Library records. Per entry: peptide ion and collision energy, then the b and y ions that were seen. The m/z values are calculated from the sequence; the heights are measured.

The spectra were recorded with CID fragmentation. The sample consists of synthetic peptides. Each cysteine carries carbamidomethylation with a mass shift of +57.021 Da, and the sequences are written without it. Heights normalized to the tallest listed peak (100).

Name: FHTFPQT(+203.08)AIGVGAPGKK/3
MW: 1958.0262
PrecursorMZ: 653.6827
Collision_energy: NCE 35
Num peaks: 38
267.129 3 b4²⁺
275.208 2 y2
279.174 1 y6²⁺
285.135 62 b2
315.655 8 b5²⁺
328.708 10 y7²⁺
357.219 10 y8²⁺
386.182 10 b3
413.761 16 y9²⁺
429.282 28 y4
449.279 9 y10²⁺
500.319 19 y5
531.748 10 b7²⁺
533.251 15 b4
557.341 61 y6
567.267 19 b8²⁺
601.343 22 y11²⁺
623.809 11 b9²⁺
630.303 5 b5
656.409 2 y7
665.372 6 y12²⁺
713.430 75 y8
713.899 32 y13²⁺
730.364 4 b12²⁺
758.362 18 b6
765.883 17 b13²⁺
787.433 3 y14²⁺
814.409 15 b14²⁺
826.515 22 y9
837.957 100 y15²⁺
842.920 9 b15²⁺
897.552 5 y10
1062.489 7 b7
1133.526 10 b8
1201.679 2 y11
1246.610 7 b9
1402.700 3 b11
1530.759 1 b13

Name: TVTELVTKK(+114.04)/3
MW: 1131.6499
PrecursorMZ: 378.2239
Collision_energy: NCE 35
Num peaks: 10
201.123 18 b2
261.156 2 y1
351.729 3 y5²⁺
389.251 1 y2
466.774 100 y7²⁺
490.298 10 y3
516.308 1 y8²⁺
544.298 3 b5
589.367 5 y4
702.451 10 y5

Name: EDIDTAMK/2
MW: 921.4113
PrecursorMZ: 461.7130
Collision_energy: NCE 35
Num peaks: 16
147.113 29 y1
245.077 5 b2
278.153 28 y2
283.136 3 y5²⁺
339.678 67 y6²⁺
349.190 52 y3
358.161 3 b3
397.192 4 y7²⁺
450.238 49 y4
473.188 1 b4
565.265 100 y5
574.235 1 b5
645.273 7 b6
678.349 15 y6
776.313 11 b7
793.376 2 y7

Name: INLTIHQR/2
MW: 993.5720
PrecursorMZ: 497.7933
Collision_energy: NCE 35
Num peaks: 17
175.119 22 y1
228.134 52 b2
277.164 2 y4²⁺
303.178 31 y2
327.688 3 y5²⁺
341.218 18 b3
384.230 61 y6²⁺
440.236 57 y3
441.251 56 y7²⁺
442.266 31 b4
553.320 35 y4
555.350 5 b5
654.368 100 y5
692.409 19 b6
767.452 62 y6
820.468 9 b7
881.495 6 y7

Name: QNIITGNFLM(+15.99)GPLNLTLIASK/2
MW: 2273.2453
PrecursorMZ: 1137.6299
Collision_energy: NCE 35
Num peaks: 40
356.193 8 b3
418.266 20 y4
469.277 8 b4
531.350 7 y5
535.334 8 y10²⁺
563.845 6 y11²⁺
570.325 9 b5
627.346 3 b6
632.398 25 y6
637.363 5 y12²⁺
741.389 5 b7
745.482 16 y7
824.461 6 y15²⁺
852.971 9 y16²⁺
859.525 23 y8
888.457 14 b8
903.495 25 y17²⁺
960.037 16 y18²⁺
972.609 5 y9
1001.541 16 b9
1016.579 15 y19²⁺
1069.662 31 y10
1073.601 13 y20²⁺
1126.683 100 y11
1148.577 4 b10
1205.598 9 b11
1273.718 67 y12
1302.651 10 b12
1386.802 62 y13
1415.735 8 b13
1529.778 6 b14
1533.871 25 y14
1642.862 8 b15
1647.914 12 y15
1704.935 37 y16
1743.910 9 b16
1805.983 35 y17
1856.994 10 b17
1919.067 7 y18
1970.078 20 b18

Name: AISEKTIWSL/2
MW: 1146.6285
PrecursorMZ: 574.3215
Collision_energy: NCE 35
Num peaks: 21
185.128 13 b2
219.134 28 y2
272.160 4 b3
372.219 1 b7²⁺
374.224 5 y6²⁺
401.203 7 b4
405.213 43 y3
465.258 5 b8²⁺
482.261 21 y8²⁺
508.774 61 b9²⁺
518.297 11 y4
529.298 13 b5
538.803 14 y9²⁺
619.345 9 y5
630.346 7 b6
743.430 47 b7
747.440 12 y6
876.483 8 y7
929.509 56 b8
963.515 100 y8
1016.541 15 b9

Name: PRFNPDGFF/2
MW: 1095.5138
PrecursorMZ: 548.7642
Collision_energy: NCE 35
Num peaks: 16
166.086 9 y1
254.161 3 b2
313.155 9 y2
364.180 5 b6²⁺
370.176 3 y3
392.690 6 b7²⁺
401.230 2 b3
466.225 100 b8²⁺
515.273 28 b4
582.256 23 y5
612.325 2 b5
696.299 1 y6
727.352 19 b6
784.374 27 b7
843.367 3 y7
931.442 34 b8